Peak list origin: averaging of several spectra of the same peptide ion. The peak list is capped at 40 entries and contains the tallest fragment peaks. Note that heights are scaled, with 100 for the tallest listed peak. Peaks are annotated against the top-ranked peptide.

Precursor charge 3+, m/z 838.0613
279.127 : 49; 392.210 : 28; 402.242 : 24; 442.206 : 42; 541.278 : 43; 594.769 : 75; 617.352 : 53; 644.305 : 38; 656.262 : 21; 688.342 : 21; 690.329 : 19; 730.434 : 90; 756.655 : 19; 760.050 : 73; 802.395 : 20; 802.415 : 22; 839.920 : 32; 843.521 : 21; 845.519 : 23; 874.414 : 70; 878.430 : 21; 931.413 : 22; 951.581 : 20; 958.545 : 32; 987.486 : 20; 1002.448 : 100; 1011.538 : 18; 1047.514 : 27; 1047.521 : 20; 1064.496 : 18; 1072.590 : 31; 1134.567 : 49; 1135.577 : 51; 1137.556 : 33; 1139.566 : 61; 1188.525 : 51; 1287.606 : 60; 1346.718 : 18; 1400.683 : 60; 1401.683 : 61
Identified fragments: 617.352 y6+, 730.434 y7+, 843.521 y8+, 958.545 y9+, 1072.590 y10+
Peptide candidates:
1. ILGQGDADC[Carbamidomethyl]SEYMNDILAQVATK, possible

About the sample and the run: Organism(s): Zea mays. Fragmentation technique: CID.